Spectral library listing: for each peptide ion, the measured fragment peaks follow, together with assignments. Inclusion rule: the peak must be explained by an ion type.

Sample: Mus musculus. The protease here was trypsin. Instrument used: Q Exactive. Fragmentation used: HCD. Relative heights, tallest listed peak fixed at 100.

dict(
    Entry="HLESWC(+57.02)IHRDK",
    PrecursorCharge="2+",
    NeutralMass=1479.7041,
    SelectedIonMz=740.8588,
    masses=np.array([110.072, 129.103, 223.156, 251.151, 362.181, 380.194, 418.240, 467.226, 555.302, 610.298, 635.291, 653.303, 667.810, 672.332, 731.857, 813.341, 828.414, 1014.493, 1063.467, 1084.483, 1101.524, 1212.556, 1230.577, 1343.651]),
    heights=np.array([73, 6, 65, 100, 24, 15, 6, 6, 15, 4, 4, 4, 30, 22, 52, 5, 11, 6, 6, 7, 31, 7, 76, 18]),
    label=["imm(H)", "y1-H2O", "a2", "b2", "b3-H2O", "b3", "y3", "b4", "y4", "b9++", "b5-H2O", "b5", "b10++", "y10++", "p-H2O++", "b6", "y6", "y7", "b8", "y8-NH3", "y8", "y9-H2O", "y9", "y10"]
)
Probability: 99%

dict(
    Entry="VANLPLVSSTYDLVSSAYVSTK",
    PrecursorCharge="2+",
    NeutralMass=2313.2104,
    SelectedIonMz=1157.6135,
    masses=np.array([171.114, 183.150, 186.088, 200.140, 211.145, 228.135, 248.161, 285.156, 299.173, 310.213, 335.193, 370.246, 397.246, 398.241, 434.262, 495.294, 580.386, 591.354, 597.326, 608.381, 668.363, 679.453, 690.418, 707.447, 755.399, 794.477, 842.427, 941.493, 958.997, 1015.548, 1054.582, 1169.614, 1332.673, 1433.724, 1520.752, 1589.783, 1607.789, 1706.855, 1898.986, 1917.002]),
    heights=np.array([10, 9, 4, 11, 17, 5, 4, 100, 8, 12, 20, 33, 4, 23, 10, 8, 3, 8, 15, 12, 7, 5, 10, 23, 9, 6, 34, 19, 25, 7, 15, 16, 20, 17, 28, 4, 82, 23, 4, 87]),
    label=["b2", "int. LP-CO", "int. AN", "int. NL-CO", "int. LP", "int. NL", "y2", "b3", "int. ANL", "int. PLV", "y3", "a4", "int. PLVS", "b4", "y4", "b5", "a6", "b6-NH3", "y5", "b6", "y6", "a7", "b7-NH3", "b7", "y7", "b8", "y8", "y9", "y18++", "y19++", "y10", "y11", "y12", "y13", "y14", "y15-H2O", "y15", "y16", "y18-H2O", "y18"]
)
Probability: 99%